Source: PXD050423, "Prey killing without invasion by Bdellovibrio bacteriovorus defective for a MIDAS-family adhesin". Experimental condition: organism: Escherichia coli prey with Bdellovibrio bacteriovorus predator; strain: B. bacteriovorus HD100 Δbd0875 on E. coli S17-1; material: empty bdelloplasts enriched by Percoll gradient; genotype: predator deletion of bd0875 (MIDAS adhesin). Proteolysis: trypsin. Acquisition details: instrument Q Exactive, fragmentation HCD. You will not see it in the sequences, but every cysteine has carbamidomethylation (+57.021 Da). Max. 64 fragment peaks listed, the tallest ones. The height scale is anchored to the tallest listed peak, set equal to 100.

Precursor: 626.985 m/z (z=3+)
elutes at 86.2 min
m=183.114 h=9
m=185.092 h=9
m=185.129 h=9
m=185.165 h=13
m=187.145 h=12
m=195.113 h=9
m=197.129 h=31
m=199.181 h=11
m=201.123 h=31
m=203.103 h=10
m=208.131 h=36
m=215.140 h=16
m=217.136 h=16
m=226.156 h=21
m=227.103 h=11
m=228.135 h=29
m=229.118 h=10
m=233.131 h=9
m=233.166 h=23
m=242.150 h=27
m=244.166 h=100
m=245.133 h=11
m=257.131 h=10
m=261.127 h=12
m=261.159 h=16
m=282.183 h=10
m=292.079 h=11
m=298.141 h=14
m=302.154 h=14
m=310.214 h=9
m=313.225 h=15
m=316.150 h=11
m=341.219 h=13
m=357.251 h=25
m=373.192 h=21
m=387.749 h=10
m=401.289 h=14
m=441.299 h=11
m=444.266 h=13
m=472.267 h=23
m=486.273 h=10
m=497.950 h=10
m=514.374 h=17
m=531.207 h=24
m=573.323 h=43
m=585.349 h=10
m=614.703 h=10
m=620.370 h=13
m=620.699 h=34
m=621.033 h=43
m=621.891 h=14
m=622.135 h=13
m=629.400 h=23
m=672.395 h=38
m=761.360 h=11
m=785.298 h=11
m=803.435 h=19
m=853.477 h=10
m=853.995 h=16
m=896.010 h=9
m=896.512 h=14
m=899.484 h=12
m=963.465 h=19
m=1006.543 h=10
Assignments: {"244.166": "y2 +PK", "357.251": "y3 +L", "573.323": "y5 +TD", "672.395": "y6 +V", "803.435": "y7 +M", "963.465": "y8 +C", "228.135": "b3 +VAG", "341.219": "b4 +L", "585.349": "b6 +MI", "226.156": "y2-H2O", "761.360": "y13-NH3²⁺", "313.225": "a4", "242.150": "int. AGL", "298.141": "int. VTD-H2O", "302.154": "int. GLM", "316.150": "int. VTD", "373.192": "int. AGLM"}
Best candidate: VAGLMITTECMVTDLPK (prob. 0.99)
Formula: C80H139N19O26S3; Theoretical neutral mass: 1877.9301 Da; Cleavages seen: 9 of 16; Cleavage: one end was not made by the enzyme; Order not shown by the fragments: V1-G3, M5-I6, T7-E9, T13-D14, P16-K17